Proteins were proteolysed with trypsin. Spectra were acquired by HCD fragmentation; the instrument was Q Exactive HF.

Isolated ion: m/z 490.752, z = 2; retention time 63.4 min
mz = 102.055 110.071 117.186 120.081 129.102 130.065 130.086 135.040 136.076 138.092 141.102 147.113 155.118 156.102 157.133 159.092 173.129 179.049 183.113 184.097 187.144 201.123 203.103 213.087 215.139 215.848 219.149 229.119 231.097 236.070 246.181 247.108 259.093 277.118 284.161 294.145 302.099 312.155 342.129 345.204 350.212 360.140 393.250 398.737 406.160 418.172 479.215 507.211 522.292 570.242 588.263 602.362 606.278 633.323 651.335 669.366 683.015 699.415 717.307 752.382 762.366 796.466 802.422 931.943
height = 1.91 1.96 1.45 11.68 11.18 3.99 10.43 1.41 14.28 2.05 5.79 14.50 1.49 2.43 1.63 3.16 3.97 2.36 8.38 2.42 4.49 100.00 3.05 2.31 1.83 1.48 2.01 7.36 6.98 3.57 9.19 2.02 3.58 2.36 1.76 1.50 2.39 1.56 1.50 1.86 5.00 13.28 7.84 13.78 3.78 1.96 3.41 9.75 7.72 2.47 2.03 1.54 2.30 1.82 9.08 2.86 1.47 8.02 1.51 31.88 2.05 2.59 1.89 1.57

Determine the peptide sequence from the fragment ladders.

Precursor (2+) at m/z 490.752: neutral mass 979.489 Da.

Beginning at water plus a proton (19.018), read the y ions from the C-terminus:
y1 147.113: +128.095 = K
y2 246.181: +99.068 = V
y3 393.250: +147.069 = F
y4 522.292: +129.042 = E
y5 651.335: +129.043 = E
y6 752.382: +101.047 = T
What is left from the last y ion to MH+: 228.11 = maybe D + L/I, or E + V; order not shown

Partial sequence: [gap 228.11]TEEFVK.

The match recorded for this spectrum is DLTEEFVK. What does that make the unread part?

228.11 = DL (calculated 228.111)
Total: 979.486 Da calculated, 979.489 Da from the precursor.

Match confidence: confident
Peaks accounted for: E immonium at 102.055, F immonium at 120.081, y1-H2O at 129.102, y1-NH3 at 130.086, y1 at 147.113, int LT-CO at 187.144, a2 at 201.123, int TE-CO at 203.103, int TE-H2O at 213.087, int LT at 215.139, b2 at 229.119, int TE at 231.097, y2 at 246.181, int EE at 259.093, int EF at 277.118, b3-H2O at 312.155, int TEE-H2O at 342.129, int TEE at 360.140, y3 at 393.250, int EEF at 406.160, int TEEF at 507.211, y4 at 522.292, b5-H2O at 570.242, y5-H2O at 633.323, y5 at 651.335, b6-H2O at 717.307, y6 at 752.382